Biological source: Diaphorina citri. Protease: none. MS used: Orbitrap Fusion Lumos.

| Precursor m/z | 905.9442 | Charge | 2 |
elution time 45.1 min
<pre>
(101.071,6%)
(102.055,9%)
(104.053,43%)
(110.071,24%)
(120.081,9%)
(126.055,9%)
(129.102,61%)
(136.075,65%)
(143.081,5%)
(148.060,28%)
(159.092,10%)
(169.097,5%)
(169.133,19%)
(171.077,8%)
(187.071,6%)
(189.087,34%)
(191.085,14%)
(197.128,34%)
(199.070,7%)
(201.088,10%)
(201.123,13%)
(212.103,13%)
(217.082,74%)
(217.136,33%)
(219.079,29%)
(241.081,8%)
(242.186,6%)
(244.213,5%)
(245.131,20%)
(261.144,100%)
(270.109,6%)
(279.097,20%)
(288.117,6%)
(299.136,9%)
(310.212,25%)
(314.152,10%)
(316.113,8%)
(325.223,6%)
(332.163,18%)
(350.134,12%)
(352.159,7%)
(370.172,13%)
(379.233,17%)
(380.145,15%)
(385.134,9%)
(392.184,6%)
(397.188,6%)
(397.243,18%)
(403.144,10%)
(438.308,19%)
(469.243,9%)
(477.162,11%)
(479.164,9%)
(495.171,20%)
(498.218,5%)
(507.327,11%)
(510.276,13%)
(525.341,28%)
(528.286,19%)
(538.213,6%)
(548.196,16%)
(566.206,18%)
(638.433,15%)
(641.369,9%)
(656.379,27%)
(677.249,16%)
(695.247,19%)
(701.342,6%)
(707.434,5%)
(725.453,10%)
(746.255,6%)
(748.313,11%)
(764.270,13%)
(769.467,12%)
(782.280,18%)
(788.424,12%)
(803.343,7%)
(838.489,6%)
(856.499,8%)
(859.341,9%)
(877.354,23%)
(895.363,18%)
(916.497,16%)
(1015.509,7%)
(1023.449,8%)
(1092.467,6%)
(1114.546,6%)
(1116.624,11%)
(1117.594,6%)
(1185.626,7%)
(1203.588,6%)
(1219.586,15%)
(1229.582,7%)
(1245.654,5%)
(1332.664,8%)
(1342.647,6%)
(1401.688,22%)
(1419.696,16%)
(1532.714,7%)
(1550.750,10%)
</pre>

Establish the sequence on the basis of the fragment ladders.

From precursor m/z 905.9442 and charge 2+, the neutral mass comes to 1809.874 Da.

y fragments, read from the C-terminus, starting with one water and one proton (19.018):
y1 148.060: +129.042 = E
y2 261.144: +113.084 = L/I
y3 392.184: +131.040 = M
y 788.424: +396.240 = unidentified residues
y 1116.624: +328.200 = unidentified residues
y 1245.654: +129.030 = E
MH+ exceeds the last y ion by 565.23, corresponding to unidentified residues

b ladder (N-terminus first), start = proton (1.007):
b2 217.082: +216.075 = tentatively C + L/I, or D + T, or E + S, order unknown
b3 380.145: +163.063 = Y
b4 495.171: +115.026 = D
b5 566.206: +71.035 = A
b6 695.247: +129.041 = E
b7 782.280: +87.033 = S
b8 895.363: +113.083 = L/I
b9 1023.449: +128.086 = K
b11 1219.586: +196.137 = tentatively P + V, order unknown
b12 1332.664: +113.078 = L/I
b13 1419.696: +87.032 = S
b14 1550.750: +131.054 = M
From the last b ion up to MH+ less water: 242.12 = tentatively E + L/I, or K + N, or N + Q, order unknown

Putting the steps together: <gap 216.075>YDAESLK<gap 196.137>LSMLE. This is not a full sequence. L stands for leucine or isoleucine, which have the same mass.

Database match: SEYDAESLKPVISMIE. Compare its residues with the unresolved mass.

- SE: calculated 216.075, observed 216.075
- PV: calculated 196.121, observed 196.137
Calculated mass 1809.871 Da; observed 1809.874 Da.

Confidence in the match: almost certain
Labelled peaks: 148.06: y1 | 261.14: y2 | 392.18: y3 | 788.42: y7 | 1116.62: y10 | 1245.65: y11 | 217.08: b2 | 380.15: b3 | 495.17: b4 | 566.21: b5 | 695.25: b6 | 782.28: b7 | 895.36: b8 | 1023.45: b9 | 1219.59: b11 | 1332.66: b12 | 1419.70: b13 | 1550.75: b14 | 199.07: b2-H2O | 477.16: b4-H2O | 548.20: b5-H2O | 677.25: b6-H2O | 764.27: b7-H2O | 877.35: b8-H2O | 1401.69: b13-H2O | 701.34: b13-H2O++ | 1532.71: b14-H2O | 189.09: a2 | 538.21: a5 | 169.13: int. PV-CO | 187.07: int. DA | 191.09: int. SM-CO | 197.13: int. PV | 201.09: int. AE | 201.12: int. SL | 217.14: int. MI-CO | 219.08: int. SM | 242.19: int. LK | 245.13: int. MI | 270.11: int. AES-H2O | 279.10: int. YD | 288.12: int. AES | 310.21: int. PVI | 314.15: int. ISM-H2O | 316.11: int. DAE | 325.22: int. KPV | 332.16: int. ISM | 350.13: int. YDA | 397.24: int. PVIS | 403.14: int. DAES | 438.31: int. LKPV | 528.29: int. PVISM | 641.37: int. PVISMI | 102.06: imm E | 104.05: imm M | 136.08: imm Y
Probable second peptide in the scan: PNSAVLDVVIFHRDDN, 2+, precursor 905.96. Ions: 212.10: b2 | 299.14: b3 | 370.17: b4 | 469.24: b5 | 803.34: y6 | 1229.58: y10